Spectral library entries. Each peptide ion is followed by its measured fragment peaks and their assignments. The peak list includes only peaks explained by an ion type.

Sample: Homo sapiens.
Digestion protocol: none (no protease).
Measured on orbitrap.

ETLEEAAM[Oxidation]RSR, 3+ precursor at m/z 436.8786
102.055,10 [a1]
158.093,4 [y1-NH3]
175.120,7 [y1]
187.144,6 [internal TL-CO]
203.102,5 [a2]
213.088,8 [b2-H2O]
215.139,8 [internal TL]
231.098,5 [b2]
243.135,8 [internal LE]
318.667,4 [y5^2]
643.363,22 [y6-CH4SO]
707.361,30 [y6]
772.404,40 [y7-CH4SO]
818.391,9 [y7-H2O]
836.406,64 [y7]
901.448,71 [y8-CH4SO]
947.434,41 [y8-H2O]
965.447,100 [y8]
1014.538,54 [y9-CH4SO]
1078.531,43 [y9]
1115.584,8 [y10-CH4SO]
Chance of being right: 0.99

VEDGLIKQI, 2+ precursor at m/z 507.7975
72.081,45 [imm. V]
84.046,7 [imm. E-H2O]
84.082,5 [imm. K-NH3]
86.097,100 [imm. L/I]
102.056,11 [imm. E]
132.102,15 [y1]
199.181,26 [internal LI-CO]
201.124,31 [a2]
227.177,4 [internal LI]
229.119,15 [b2]
242.150,4 [y2-H2O]
242.187,4 [internal IK]
243.134,15 [y2-NH3]
286.140,11 [internal DGL]
388.255,10 [y3]
399.227,5 [internal DGLI]
786.476,7 [y7]
Chance of being right: 0.99

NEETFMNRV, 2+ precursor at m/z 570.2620
84.044,7 [imm. E-H2O]
87.056,15 [a1]
102.055,21 [imm. E]
120.081,16 [imm. F]
203.103,6 [internal ET-CO]
216.099,44 [a2]
226.083,23 [b2-H2O]
227.066,7 [b2-NH3]
231.097,10 [internal ET]
244.093,48 [b2]
274.187,5 [y2]
356.108,5 [b3-NH3]
373.135,17 [b3]
388.232,22 [y3]
456.172,5 [b4-H2O]
519.274,51 [y4]
666.339,59 [y5]
767.389,98 [y6]
878.420,19 [y7-H2O]
896.431,100 [y7]
Chance of being right: 0.99

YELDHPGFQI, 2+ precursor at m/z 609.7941
86.096,30 [imm. L/I]
101.072,10 [imm. Q]
110.072,9 [imm. H]
120.081,12 [imm. F]
132.102,13 [y1]
136.076,100 [imm. Y]
242.150,10 [y2-H2O]
243.133,8 [y2-NH3]
265.119,63 [a2]
293.114,35 [b2]
366.178,9 [internal LDH]
430.210,14 [internal PGFQ]
544.277,10 [y5-NH3]
561.305,34 [y5]
630.292,9 [a5]
658.285,12 [b5]
795.380,10 [y7-H2O]
796.368,11 [y7-NH3]
813.390,12 [y7]
909.451,10 [y8-NH3]
926.477,29 [y8]
931.434,8 [a8]
959.430,9 [b8]
1055.520,10 [y9]
1087.490,7 [b9]
Chance of being right: 0.99

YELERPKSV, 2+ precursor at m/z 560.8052
84.044,4 [imm. E-H2O]
84.082,10 [imm. K-NH3]
86.097,15 [imm. L/I]
102.055,5 [imm. E]
118.087,7 [y1]
136.076,69 [imm. Y]
205.119,10 [y2]
226.155,3 [internal PK]
265.119,58 [a2]
293.114,39 [b2]
399.235,3 [internal LER]
430.266,4 [y4]
586.369,7 [y5]
691.342,7 [b5]
715.415,29 [y6]
811.466,5 [y7-NH3]
828.494,100 [y7]
916.491,16 [b7]
939.526,15 [y8-H2O]
957.542,40 [y8]
1003.526,19 [b8]
1120.597,85 [p]
Chance of being right: 0.99